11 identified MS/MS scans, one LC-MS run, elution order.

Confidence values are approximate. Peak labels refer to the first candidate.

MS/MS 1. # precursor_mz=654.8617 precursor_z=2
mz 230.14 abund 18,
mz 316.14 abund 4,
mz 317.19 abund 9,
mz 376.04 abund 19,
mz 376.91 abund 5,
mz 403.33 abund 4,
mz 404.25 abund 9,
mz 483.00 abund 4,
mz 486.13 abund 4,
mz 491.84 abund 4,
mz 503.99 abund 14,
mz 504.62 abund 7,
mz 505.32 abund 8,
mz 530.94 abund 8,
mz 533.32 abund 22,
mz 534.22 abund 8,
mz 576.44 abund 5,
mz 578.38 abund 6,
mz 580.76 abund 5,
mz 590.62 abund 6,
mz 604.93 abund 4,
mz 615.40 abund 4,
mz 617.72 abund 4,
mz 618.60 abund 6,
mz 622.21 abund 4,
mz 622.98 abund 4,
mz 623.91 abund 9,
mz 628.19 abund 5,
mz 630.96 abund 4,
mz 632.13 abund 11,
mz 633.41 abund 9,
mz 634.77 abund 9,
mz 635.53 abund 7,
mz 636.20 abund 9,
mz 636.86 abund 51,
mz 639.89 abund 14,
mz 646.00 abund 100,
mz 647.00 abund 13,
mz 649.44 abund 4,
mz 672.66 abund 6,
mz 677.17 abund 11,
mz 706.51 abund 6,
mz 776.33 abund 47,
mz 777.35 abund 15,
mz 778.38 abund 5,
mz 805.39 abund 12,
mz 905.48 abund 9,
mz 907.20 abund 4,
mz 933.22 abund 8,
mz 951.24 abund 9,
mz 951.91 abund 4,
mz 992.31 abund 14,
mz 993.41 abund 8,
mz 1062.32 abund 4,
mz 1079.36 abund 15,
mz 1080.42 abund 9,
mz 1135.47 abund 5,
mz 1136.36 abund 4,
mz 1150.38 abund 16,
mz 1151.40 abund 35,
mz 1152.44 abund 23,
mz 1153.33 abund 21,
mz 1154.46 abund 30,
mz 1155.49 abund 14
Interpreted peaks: 503.99 (y2 +QK[+229.1629]), 632.13 (y3 +Q), 776.33 (y5 +GS), 905.48 (y6 +E), 992.31 (y7 +S), 317.19 (b1 +[+229.1629]-S), 404.25 (b2 +S), 533.32 (b3 +E), 677.17 (b5 +GS), 805.39 (b6 +Q), 933.22 (b7 +Q), 486.13 (y2-H2O), 505.32 (a3), 376.04 (y1 or a2), 646.00 (parent-H2O^2), 534.22 (b3 M+1), 777.35 (y5 M+1), 993.41 (y7 M+1)
Top candidate: [+229.1629]-SSEGSQQK[+229.1629]
Reliability: very high, 99%
Calculated mass: 1307.7087 Da
Error: +0.1 ppm
Organism: Mus musculus

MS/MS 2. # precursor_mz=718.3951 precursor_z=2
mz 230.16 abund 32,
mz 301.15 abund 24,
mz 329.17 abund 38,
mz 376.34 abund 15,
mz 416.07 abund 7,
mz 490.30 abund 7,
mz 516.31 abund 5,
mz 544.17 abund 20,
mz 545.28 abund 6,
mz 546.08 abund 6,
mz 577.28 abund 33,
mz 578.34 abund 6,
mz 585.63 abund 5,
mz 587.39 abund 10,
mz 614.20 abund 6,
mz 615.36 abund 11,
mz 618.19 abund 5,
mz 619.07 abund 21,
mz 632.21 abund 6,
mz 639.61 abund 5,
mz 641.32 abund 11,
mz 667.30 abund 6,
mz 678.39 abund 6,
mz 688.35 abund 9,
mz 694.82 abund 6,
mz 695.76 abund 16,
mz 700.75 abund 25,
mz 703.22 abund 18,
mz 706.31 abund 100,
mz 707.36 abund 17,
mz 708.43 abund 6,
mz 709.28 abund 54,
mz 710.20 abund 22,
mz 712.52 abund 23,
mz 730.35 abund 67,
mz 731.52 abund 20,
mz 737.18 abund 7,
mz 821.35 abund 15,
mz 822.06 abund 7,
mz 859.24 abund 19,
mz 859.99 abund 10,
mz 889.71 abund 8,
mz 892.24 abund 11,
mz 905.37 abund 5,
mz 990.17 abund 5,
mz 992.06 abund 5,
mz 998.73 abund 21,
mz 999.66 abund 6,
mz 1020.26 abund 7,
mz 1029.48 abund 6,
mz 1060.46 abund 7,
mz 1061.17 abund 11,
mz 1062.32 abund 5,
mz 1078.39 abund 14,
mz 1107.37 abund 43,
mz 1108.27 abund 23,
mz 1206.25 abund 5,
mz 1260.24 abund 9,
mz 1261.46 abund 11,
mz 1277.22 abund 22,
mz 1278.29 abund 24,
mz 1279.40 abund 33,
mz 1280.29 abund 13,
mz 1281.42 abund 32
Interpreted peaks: 376.34 (y1 +K[+229.1629]), 490.30 (y2 +N), 577.28 (y3 +S), 706.31 (y4 +E), 821.35 (y5 +D), 892.24 (y6 +A), 1107.37 (y8 +SQ), 329.17 (b1 +[+229.1629]-V), 416.07 (b2 +S), 544.17 (b3 +Q), 615.36 (b4 +A), 730.35 (b5 +D), 859.24 (b6 +E), 1060.46 (b8 +SN), 688.35 (y4-H2O), 301.15 (a1), 516.31 (a3), 709.28 (parent-H2O^2), 545.28 (b3 M+1), 578.34 (y3 M+1), 707.36 (y4 M+1), 731.52 (b5 M+1), 1108.27 (y8 M+1)
Top candidate: [+229.1629]-VSQADESNK[+229.1629]
Reliability: very high, 99%
Calculated mass: 1434.7720 Da
Error: +2.5 ppm
Organism: Mus musculus

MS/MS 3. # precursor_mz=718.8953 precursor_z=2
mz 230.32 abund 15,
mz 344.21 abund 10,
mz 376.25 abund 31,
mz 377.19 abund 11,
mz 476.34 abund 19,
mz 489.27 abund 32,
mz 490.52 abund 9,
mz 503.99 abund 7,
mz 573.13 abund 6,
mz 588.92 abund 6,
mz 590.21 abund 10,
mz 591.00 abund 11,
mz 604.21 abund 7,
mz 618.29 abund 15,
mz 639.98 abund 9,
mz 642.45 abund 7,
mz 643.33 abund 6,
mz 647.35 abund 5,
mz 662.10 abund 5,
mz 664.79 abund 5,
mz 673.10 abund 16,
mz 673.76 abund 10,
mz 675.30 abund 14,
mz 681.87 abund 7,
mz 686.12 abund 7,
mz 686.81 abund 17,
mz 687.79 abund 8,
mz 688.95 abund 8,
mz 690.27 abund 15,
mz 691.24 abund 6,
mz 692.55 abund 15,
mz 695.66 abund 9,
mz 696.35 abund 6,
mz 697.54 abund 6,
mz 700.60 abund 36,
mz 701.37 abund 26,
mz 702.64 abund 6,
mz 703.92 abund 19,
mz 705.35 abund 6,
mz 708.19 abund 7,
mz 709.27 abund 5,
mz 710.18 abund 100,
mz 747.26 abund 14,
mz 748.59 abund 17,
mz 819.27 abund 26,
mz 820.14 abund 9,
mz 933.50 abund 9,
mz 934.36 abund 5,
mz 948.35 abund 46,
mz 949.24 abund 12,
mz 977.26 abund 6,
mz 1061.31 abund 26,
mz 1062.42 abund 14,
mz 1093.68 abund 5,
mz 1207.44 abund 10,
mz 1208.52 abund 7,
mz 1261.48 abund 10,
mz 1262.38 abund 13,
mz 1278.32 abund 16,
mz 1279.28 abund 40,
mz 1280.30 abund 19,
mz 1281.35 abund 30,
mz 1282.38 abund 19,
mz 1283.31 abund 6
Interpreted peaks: 376.25 (y1 +K[+229.1629]), 489.27 (y2 +I), 618.29 (y3 +E), 747.26 (y4 +E), 933.50 (y6 +SV), 344.21 (b1 +[+229.1629]-N), 690.27 (b4 +C[+57.0215]SV), 819.27 (b5 +E), 948.35 (b6 +E), 1061.31 (b7 +I), 573.13 (b3-H2O), 710.18 (parent-H2O^2), 377.19 (y1 M+1), 691.24 (b4 M+1), 820.14 (b5 M+1), 934.36 (y6 M+1), 949.24 (b6 M+1), 1062.42 (b7 M+1)
Top candidate: [+229.1629]-NC[+57.0215]SVEEIK[+229.1629]
Reliability: very high, 99%
Calculated mass: 1435.7747 Da
Error: +1.0 ppm
Organism: Mus musculus

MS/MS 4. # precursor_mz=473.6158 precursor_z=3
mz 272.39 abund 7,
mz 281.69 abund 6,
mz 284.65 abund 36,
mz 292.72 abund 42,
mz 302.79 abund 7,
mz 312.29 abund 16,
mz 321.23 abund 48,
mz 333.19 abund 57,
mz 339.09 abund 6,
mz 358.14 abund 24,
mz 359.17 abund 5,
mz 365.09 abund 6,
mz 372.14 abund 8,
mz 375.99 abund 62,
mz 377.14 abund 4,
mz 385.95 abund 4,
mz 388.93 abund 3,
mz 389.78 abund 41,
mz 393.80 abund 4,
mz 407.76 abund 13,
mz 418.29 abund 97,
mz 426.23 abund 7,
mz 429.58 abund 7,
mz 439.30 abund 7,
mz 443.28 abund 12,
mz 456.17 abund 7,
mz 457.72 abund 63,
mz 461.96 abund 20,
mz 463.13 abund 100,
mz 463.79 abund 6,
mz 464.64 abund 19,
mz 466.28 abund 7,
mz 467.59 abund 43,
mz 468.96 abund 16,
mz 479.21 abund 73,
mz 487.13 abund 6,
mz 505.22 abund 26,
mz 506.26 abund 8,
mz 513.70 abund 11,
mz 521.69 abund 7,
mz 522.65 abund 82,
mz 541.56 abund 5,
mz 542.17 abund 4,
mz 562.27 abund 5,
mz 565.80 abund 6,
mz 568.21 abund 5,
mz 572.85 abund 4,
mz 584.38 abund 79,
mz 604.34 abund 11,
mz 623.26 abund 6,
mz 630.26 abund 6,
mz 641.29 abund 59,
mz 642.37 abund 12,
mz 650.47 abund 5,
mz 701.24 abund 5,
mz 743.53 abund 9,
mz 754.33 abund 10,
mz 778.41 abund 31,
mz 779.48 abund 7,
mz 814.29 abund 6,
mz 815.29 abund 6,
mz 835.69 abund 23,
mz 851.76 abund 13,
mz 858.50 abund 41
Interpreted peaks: 487.13 (y4), 584.38 (y5 +P), 292.72 (y5^2), 641.29 (y6 +G), 321.23 (y6^2), 754.33 (y7 +L), 426.23 (y8^2 +P), 358.14 (b1 +[+229.1629]-Q), 778.41 (b5), 389.78 (b5^2), 835.69 (b6 +G), 418.29 (b6^2), 312.29 (y6-H2O^2), 443.28 (a2), 359.17 (b1 M+1), 642.37 (y6 M+1), 779.48 (b5 M+1)
Top candidate: [+229.1629]-QLPPLGPTNPR
Reliability: very high, 99%
Calculated mass: 1417.8244 Da
Error: +0.8 ppm

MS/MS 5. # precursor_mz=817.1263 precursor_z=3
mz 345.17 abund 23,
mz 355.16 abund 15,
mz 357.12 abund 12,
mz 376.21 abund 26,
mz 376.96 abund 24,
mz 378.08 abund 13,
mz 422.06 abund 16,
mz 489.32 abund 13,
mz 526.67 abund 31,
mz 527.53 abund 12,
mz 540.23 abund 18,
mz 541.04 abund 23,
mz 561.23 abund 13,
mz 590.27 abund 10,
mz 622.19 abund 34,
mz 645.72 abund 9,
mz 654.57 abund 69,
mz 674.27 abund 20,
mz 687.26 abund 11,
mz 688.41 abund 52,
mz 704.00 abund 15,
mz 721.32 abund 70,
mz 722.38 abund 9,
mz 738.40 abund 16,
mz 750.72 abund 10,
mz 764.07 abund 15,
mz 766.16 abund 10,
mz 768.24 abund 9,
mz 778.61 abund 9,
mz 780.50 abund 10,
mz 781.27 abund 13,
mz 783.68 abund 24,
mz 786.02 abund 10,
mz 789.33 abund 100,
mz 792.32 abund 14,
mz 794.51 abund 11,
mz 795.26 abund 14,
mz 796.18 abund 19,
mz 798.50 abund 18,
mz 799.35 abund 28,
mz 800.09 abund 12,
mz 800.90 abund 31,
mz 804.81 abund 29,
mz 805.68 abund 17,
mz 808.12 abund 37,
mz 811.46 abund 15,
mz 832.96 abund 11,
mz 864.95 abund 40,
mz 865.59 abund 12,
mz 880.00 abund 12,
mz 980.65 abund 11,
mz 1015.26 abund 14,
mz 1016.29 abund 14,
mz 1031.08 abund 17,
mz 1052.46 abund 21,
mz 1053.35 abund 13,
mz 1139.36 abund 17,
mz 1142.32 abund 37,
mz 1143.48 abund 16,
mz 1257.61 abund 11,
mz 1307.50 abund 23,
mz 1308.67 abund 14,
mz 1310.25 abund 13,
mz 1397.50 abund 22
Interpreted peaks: 376.21 (y1 +K[+229.1629]), 489.32 (y2 +L), 674.27 (y4 +NA), 1052.46 (y8), 526.67 (y8^2), 1139.36 (y9 +S), 1307.50 (y11 +PA), 654.57 (y11^2), 864.95 (y15^2), 622.19 (b3 +[+229.1629]-TYQ), 721.32 (b4 +V), 1142.32 (b8), 1397.50 (b11 +PAS), 722.38 (b4 M+1), 1053.35 (y8 M+1), 1143.48 (b8 M+1), 1308.67 (y11 M+1)
Top candidate: [+229.1629]-TYQVPPVQPASPGSHNALK[+229.1629]
Reliability: very high, 99%
Calculated mass: 2448.3531 Da
Error: +1.6 ppm

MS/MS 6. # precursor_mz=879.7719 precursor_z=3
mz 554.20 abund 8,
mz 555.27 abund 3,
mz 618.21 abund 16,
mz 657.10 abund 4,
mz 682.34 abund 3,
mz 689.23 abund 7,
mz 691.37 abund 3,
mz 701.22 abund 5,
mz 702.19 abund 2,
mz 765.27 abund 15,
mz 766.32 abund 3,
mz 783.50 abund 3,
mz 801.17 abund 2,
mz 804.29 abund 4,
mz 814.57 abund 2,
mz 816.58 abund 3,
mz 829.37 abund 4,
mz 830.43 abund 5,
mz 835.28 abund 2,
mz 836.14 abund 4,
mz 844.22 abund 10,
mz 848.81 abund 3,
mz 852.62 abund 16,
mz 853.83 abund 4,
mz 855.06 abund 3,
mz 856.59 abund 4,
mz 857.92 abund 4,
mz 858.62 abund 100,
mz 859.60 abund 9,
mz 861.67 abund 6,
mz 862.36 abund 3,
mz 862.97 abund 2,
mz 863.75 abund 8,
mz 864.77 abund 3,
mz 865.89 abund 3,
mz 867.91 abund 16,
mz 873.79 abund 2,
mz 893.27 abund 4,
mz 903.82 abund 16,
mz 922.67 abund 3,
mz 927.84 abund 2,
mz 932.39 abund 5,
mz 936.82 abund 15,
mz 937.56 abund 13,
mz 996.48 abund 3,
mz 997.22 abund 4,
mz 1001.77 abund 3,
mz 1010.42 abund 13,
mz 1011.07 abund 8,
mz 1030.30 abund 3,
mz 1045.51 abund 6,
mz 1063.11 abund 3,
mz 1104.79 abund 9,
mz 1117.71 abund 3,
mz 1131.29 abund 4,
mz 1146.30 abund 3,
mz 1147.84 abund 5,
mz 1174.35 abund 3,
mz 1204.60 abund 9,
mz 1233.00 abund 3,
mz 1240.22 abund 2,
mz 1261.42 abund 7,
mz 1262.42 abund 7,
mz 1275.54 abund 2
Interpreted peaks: 618.21 (y5), 765.27 (y6 +F), 893.27 (y7 +Q), 1275.54 (y11), 1104.79 (y19^2), 691.37 (b4), 932.39 (b6 +LQ), 1045.51 (b7 +I), 936.82 (b15^2), 1010.42 (b16^2 +F), 844.22 (y15-H2O^2), 766.32 (y6 M+1)
Top candidate: [+229.1629]-SIC[+57.0215]TLQITDTTGSHQFPAM[+15.9949]QR
Reliability: very high, 99%
Calculated mass: 2636.2890 Da
Error: +1.9 ppm

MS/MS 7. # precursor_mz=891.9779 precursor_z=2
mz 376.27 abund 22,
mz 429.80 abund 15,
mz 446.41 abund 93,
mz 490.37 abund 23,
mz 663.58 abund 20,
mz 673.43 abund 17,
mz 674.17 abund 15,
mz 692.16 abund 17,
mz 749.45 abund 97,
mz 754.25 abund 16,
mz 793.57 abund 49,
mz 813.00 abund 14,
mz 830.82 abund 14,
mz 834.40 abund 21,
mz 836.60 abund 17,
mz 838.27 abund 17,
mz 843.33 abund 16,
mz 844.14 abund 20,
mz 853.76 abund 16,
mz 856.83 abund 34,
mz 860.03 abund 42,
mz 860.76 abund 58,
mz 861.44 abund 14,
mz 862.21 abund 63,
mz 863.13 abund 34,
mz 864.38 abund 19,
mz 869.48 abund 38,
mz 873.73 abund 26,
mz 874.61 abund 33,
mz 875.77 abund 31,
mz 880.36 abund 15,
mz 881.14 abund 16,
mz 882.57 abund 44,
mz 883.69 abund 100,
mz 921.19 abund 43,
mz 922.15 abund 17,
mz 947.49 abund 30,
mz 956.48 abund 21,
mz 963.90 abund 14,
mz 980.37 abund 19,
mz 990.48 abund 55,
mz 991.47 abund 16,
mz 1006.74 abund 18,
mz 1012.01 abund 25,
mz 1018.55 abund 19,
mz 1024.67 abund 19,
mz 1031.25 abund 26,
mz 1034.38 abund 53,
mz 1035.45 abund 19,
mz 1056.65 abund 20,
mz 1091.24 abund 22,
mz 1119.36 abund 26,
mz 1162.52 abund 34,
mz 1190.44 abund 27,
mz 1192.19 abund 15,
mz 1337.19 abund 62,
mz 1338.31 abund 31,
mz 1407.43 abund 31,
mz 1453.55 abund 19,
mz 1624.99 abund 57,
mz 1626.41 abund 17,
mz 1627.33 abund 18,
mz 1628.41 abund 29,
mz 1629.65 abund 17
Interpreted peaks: 376.27 (y1 +K[+229.1629]), 490.37 (y2 +N), 692.16 (y4 +AM), 749.45 (y5 +G), 862.21 (y6 +L), 990.48 (y7 +Q), 1119.36 (y8 +E), 1190.44 (y9 +A), 446.41 (b2 +[+229.1629]-TD), 793.57 (b5 +FAE), 921.19 (b6 +Q), 1034.38 (b7 +L), 1162.52 (b9 +GA), 1407.43 (b11 +MN), 674.17 (y4-H2O), 882.57 (parent-H2O^2), 883.69 (parent-NH3^2), 863.13 (y6 M+1), 922.15 (b6 M+1), 991.47 (y7 M+1), 1035.45 (b7 M+1)
Top candidate: [+229.1629]-TDFAEQLGAMNK[+229.1629]
Reliability: very high, 99%
Calculated mass: 1781.9388 Da
Error: +1.4 ppm

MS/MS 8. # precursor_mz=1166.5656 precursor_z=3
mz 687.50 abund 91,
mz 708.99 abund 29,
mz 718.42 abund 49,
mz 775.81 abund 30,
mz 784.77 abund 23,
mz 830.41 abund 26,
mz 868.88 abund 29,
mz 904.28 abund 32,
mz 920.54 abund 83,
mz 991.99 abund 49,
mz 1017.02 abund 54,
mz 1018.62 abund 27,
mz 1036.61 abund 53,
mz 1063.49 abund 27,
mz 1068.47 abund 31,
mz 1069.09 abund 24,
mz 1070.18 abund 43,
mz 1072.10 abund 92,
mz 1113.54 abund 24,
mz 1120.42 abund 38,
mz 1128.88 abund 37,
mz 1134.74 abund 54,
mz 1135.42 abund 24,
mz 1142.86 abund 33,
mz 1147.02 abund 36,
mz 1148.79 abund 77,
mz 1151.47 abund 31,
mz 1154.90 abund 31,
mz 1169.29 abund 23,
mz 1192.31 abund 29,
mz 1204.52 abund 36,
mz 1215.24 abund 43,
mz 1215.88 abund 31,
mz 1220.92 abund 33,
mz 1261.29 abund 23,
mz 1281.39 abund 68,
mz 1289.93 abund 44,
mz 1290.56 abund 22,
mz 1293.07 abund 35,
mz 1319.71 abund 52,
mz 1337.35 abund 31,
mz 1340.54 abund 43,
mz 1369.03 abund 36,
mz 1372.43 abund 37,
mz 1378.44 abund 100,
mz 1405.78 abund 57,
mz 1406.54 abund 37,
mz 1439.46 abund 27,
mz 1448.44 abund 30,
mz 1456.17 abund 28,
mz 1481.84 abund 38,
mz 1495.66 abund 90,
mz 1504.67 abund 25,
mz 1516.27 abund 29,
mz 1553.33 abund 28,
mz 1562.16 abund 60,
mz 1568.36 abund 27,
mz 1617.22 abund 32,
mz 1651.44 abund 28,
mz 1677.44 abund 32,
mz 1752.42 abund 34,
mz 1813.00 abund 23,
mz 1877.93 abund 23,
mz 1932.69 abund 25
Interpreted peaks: 718.42 (y4), 920.54 (y6 +TT), 991.99 (y16^2), 1072.10 (y17^2 +C[+57.0215]), 1215.88 (y20^2 +TAD), 687.50 (b4), 1068.47 (b8), 1289.93 (b22^2), 1340.54 (b23^2 +T), 1448.44 (b25^2 +TD), 1504.67 (b26^2 +L), 1562.16 (b27^2 +N), 1439.46 (b25-H2O^2), 1495.66 (b26-H2O^2), 784.77 (y12^2 or b5), 1063.49 (y17-NH3^2 or y17-H2O^2)
Top candidate: [+229.1629]-LQDTPGNLTADC[+57.0215]TEGQTEGSC[+57.0215]LTTDLNK[+229.1629]
Reliability: high, 90%
Calculated mass: 3496.6703 Da
Error: +1.3 ppm
Organism: Mus musculus

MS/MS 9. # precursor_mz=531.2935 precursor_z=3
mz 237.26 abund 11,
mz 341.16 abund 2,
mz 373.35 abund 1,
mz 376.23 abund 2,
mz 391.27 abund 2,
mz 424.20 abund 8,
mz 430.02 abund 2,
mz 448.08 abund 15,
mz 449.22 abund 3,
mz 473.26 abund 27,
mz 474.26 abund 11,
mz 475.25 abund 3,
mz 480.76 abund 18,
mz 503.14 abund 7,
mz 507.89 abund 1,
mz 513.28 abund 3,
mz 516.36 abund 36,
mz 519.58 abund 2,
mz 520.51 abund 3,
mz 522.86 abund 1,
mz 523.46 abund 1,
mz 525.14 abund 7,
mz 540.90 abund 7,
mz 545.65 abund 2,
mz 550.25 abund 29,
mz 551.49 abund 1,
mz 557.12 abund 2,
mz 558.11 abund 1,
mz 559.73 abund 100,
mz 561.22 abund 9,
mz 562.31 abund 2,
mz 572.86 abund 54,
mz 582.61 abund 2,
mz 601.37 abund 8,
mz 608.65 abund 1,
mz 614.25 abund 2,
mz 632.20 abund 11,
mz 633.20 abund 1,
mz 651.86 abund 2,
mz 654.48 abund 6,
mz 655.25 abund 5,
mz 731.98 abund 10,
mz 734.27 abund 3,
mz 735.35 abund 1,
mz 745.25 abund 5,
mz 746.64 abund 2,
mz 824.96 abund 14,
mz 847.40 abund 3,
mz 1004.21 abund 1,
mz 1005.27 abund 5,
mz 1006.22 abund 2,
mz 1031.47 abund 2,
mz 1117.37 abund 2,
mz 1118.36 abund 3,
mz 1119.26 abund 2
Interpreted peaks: 448.08 (y4), 561.22 (y5 +L), 632.20 (y6 +A), 745.25 (y7 +L), 734.27 (b4), 847.40 (b5 +L), 424.20 (b5^2), 480.76 (b6^2 +L), 516.36 (b7^2 +A), 572.86 (b8^2 +L), 601.37 (b9^2 +G), 651.86 (b10^2 +T), 449.22 (y4 M+1), 562.31 (y5 M+1), 633.20 (y6 M+1), 735.35 (b4 M+1)
Top candidate: [+229.1629]-EFNNLLALGTDR
Reliability: high, 90%
Calculated mass: 1590.8569 Da
Error: +1.1 ppm

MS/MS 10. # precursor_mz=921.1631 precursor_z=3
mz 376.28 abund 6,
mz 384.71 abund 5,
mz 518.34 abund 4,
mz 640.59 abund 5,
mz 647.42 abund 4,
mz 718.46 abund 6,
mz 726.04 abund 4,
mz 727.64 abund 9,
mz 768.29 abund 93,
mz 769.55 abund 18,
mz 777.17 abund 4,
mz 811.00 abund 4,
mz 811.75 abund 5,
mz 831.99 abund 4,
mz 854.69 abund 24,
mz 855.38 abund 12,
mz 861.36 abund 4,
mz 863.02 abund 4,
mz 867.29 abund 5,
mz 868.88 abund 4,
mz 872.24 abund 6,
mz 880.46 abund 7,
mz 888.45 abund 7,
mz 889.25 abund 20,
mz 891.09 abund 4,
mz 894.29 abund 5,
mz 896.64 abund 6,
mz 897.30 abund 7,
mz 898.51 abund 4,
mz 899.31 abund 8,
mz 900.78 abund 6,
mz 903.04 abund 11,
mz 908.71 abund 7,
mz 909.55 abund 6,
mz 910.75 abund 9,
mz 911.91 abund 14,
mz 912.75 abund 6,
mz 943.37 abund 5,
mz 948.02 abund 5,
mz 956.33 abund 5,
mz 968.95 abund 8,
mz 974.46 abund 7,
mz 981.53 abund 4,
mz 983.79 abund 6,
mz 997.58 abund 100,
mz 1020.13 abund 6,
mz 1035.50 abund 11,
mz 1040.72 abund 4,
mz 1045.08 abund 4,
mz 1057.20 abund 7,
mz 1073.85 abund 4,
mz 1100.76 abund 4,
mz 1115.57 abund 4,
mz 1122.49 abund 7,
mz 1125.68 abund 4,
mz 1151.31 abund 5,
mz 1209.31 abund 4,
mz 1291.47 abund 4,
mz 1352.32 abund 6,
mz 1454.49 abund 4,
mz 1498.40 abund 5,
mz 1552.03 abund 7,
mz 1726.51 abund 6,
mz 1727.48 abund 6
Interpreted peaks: 376.28 (y1 +K[+229.1629]), 768.29 (y5), 384.71 (y5^2), 867.29 (y6 +V), 1035.50 (y8 +PA), 518.34 (y8^2), 1122.49 (y9 +S), 1057.20 (b7), 727.64 (b11^2), 948.02 (b16^2), 997.58 (b17^2 +V), 854.69 (b14-H2O^2)
Top candidate: [+229.1629]-MPDEPEEPVVTVSSPAVPPPTK[+229.1629]
Reliability: high, 90%
Calculated mass: 2760.4661 Da
Error: +0.5 ppm
Organism: Mus musculus

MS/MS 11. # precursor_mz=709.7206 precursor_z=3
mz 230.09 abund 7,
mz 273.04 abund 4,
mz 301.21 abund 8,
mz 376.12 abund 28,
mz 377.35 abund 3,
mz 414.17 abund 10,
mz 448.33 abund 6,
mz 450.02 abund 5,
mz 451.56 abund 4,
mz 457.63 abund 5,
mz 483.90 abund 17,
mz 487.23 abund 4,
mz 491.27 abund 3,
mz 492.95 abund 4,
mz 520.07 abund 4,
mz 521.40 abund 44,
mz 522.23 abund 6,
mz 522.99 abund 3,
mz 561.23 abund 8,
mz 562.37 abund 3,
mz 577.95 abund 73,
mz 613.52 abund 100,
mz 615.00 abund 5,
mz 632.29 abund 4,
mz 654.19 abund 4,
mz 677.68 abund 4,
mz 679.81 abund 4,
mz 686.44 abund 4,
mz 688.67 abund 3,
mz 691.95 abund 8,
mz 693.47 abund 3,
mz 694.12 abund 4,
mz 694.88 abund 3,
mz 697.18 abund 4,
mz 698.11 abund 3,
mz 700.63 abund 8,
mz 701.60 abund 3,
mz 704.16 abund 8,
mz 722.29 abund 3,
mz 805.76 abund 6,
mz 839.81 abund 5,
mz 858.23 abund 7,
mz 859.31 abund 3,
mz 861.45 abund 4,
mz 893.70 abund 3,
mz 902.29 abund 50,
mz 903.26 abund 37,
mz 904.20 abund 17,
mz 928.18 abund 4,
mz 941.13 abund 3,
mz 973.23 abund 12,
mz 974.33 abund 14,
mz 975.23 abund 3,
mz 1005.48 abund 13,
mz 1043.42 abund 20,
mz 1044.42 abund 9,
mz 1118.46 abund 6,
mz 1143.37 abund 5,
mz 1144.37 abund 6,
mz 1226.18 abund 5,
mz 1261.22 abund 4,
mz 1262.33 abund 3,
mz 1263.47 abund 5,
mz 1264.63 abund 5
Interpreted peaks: 450.02 (y3 +C[+57.0215]DR), 902.29 (y7), 973.23 (y8 +A), 1143.37 (y10 +GL), 521.40 (b9^2), 577.95 (b10^2 +L), 613.52 (b11^2 +A)
Top candidate: [+229.1629]-IQQAAATAGLAPIELC[+57.0215]DR
Reliability: high, 90%
Calculated mass: 2126.1357 Da
Error: +2.0 ppm
Organism: Mus musculus

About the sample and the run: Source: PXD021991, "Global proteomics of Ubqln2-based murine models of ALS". The study's record names Homo sapiens and Mus musculus. Urea lysis, reduction/alkylation, methanol-chloroform precipitation, LysC/trypsin digestion, TMT10-plex labelling, basic-pH reversed-phase fractionation (12 fractions), nanoLC C18 with SPS-MS3 on an Orbitrap Fusion. Sample details: material: hippocampus; tmt channels: Ubqln2 knockout and wild type littermates mixed; method: TMT10-plex SPS-MS3, Orbitrap Fusion; fraction: 10. The peptides result from digestion with trypsin. MS2 fragmentation method: CID. Fragments were measured at unit resolution, so match them within 0.5 m/z.